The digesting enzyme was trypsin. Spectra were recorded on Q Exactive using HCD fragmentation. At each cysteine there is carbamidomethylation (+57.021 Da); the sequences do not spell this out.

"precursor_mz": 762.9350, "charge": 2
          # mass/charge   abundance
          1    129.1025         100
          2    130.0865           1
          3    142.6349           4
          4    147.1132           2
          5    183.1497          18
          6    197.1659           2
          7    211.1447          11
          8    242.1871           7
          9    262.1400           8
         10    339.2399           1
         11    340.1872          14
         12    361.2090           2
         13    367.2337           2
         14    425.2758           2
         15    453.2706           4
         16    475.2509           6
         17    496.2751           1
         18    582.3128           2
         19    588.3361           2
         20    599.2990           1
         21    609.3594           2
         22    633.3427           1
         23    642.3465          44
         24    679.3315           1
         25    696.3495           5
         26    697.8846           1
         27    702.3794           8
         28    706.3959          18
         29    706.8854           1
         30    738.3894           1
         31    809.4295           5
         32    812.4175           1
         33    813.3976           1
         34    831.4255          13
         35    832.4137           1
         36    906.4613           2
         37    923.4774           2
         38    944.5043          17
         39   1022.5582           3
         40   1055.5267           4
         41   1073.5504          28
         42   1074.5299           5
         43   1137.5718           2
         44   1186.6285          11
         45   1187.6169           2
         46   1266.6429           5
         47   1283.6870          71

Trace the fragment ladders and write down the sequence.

For precursor m/z 762.9350 and charge 2+: neutral mass 1523.855 Da.

We read the y series from the C-terminus, starting from water plus a proton (19.018):
y1 147.1132: +128.0954 = K
y2 262.1400: +115.0268 = D
y3 361.2090: +99.0690 = V
y4 475.2509: +114.0419 = N
y5 588.3361: +113.0852 = L/I
y6 702.3794: +114.0433 = N
y7 831.4255: +129.0461 = E
y8 944.5043: +113.0788 = L/I
y9 1073.5504: +129.0461 = E
y10 1186.6285: +113.0781 = L/I
y11 1283.6870: +97.0585 = P
MH+ minus the last y ion: 241.18 = a mass that would fit K + L/I

b ladder as read from the N-terminus, with a proton (1.007) as the base:
b2 242.1871: +241.1798 = a mass that would fit K + L/I
b3 339.2399: +97.0528 = P

That gives {241.1798}PLELENLNVDK; these steps do not settle the rest. Leu and Ile weigh the same, so both are written L.

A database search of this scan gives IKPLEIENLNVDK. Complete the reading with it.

241.1798: IK, 241.179 by calculation
Calculated mass 1523.856 Da; observed 1523.855 Da.

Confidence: 99%
What each peak is:
129.10,y1-H2O
130.09,y1-NH3
147.11,y1
183.15,internal PL-CO
211.14,internal PL
242.19,b2
262.14,y2
339.24,b3
340.19,internal PLE
361.21,y3
453.27,internal PLEI
475.25,y4
582.31,internal PLEIE
588.34,y5
633.34,y11-H2O 2+
642.35,y11 2+
697.88,y12-NH3 2+
702.38,y6
706.40,y12 2+
831.43,y7
944.50,y8
1073.55,y9
1186.63,y10
1283.69,y11